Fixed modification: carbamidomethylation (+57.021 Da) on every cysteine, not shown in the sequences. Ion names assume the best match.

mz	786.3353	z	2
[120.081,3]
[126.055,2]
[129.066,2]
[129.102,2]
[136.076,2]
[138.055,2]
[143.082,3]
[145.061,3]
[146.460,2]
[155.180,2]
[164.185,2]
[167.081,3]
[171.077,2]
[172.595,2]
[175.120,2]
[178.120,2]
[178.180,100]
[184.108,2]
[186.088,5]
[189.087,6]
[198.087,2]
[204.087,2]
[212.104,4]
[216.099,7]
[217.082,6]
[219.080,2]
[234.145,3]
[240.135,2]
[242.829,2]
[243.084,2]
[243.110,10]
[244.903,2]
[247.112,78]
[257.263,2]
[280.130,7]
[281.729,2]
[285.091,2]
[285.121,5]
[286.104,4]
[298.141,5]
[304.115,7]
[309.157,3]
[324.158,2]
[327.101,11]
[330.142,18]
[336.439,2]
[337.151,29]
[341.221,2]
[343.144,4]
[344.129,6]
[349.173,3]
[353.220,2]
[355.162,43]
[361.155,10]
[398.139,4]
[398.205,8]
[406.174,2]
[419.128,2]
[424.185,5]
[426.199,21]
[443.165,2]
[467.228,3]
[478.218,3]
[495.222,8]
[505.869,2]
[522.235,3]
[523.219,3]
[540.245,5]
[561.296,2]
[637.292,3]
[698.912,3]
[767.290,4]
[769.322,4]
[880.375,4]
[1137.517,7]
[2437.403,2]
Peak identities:
234.145: y(2)
349.173: y(3)
478.218: y(4)
767.290: y(6)
880.375: y(7)
1137.517: y(10)
217.082: b(2)
304.115: b(3)
129.102: y(1)-H2O
286.104: b(3)-H2O
189.087: a(2)
Ranked matches:
1) SESMGSLLCEEDSK: 90%
Modified residues: only the fixed ones
Chemical formula: C61H102N16O28S2
Share of listed intensity explained: 9%
Cleavages seen: 8 of 13
Precursor neutral mass: 1570.656 Da
Residues whose order the peaks leave open: S1-E2, G5-L7, C9-E10, S13-K14

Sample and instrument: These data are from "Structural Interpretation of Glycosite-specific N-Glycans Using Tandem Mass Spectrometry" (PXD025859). Conditions of this sample: organism: Mus musculus; material: brain; treatment: fucosidase. The enzyme used for digestion was trypsin. The instrument was Orbitrap Fusion Lumos, and the fragmentation method was HCD.